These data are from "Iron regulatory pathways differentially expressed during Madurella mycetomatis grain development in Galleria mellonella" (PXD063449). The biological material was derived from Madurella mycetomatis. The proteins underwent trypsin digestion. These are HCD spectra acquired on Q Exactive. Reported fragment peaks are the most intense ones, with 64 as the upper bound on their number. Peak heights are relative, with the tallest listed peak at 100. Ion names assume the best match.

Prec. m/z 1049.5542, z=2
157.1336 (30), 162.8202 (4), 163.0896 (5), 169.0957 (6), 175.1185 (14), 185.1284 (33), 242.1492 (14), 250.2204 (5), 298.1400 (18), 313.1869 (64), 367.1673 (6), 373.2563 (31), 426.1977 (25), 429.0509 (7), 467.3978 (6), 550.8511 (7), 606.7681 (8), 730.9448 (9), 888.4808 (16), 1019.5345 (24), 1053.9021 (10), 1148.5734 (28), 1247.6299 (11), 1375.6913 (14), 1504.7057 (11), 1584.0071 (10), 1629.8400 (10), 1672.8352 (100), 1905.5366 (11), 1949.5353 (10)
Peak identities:
- a2, 157.1336
- internal-PA, 169.0957
- y1, 175.1185
- b2, 185.1284
- internal-LQ, 242.1492
- internal-PAE, 298.1400
- b3, 313.1869
- y3, 373.2563
- internal-PAEQ, 426.1977
- y7, 888.4808
- y8, 1019.5345
- y9, 1148.5734
- y10, 1247.6299
- y11, 1375.6913
- y14, 1672.8352
Best candidate: ALQIPAEQVEMWTIDVVR (very strong)
Modifications: none | Theoretical neutral mass: 2097.0929 Da | Precursor mass error: +0.5 ppm | Cleavages seen: 10 of 17 | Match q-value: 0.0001 | Precursor neutral mass: 2097.094 Da | Stretches of unproven order: A1-L2, P5-E7, W12-D15